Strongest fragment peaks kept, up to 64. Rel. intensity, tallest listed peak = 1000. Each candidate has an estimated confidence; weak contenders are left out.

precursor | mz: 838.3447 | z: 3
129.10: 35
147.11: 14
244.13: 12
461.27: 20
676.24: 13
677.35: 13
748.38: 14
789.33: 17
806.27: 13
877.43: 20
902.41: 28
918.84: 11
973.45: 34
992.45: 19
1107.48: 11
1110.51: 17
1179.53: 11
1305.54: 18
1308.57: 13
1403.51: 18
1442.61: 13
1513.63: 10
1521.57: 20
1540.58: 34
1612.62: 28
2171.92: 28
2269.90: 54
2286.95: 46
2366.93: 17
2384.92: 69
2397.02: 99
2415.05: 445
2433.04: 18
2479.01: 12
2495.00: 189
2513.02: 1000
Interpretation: KDSDDDLIAHS(ph)EDDEATDSNLK (99%)
Mods: phosphorylation on S11
Molecular formula: C97H154N27O49P
Mass error: -0.1 ppm
Explained intensity: 67%
Backbone bonds with an ion: 14 of 21
Order not shown by the fragments: S3-D6, S11-E12, T17-D18, S19-L21
Annotated peaks: 129.10 is y1-H2O; 147.11 is y1; 244.13 is b2; 461.27 is y4; 676.24 is b6; 677.35 is y6; 748.38 is y7; 789.33 is b7; 877.43 is y8; 902.41 is b8; 918.84 is b16^2; 973.45 is b9; 992.45 is y9; 1107.48 is y10; 1110.51 is b10; 1179.53 is b11-H3PO4; 1305.54 is y12-H3PO4; 1308.57 is b12-H3PO4; 1403.51 is y12; 1442.61 is y13-H3PO4; 1513.63 is y14-H3PO4; 1521.57 is b13; 1540.58 is y13; 2171.92 is y20-H3PO4; 2269.90 is y20; 2286.95 is y21-H3PO4; 2366.93 is b21; 2384.92 is y21; 2513.02 is p

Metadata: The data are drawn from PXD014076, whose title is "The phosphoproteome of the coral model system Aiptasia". The sample is from Exaiptasia diaphana. The sample: material: whole anemones; extract: TiO2 phosphopeptide enrichment after high pH fractionation. Digestion enzyme: trypsin. The software merged each recognised isotope cluster into one peak at charge 1.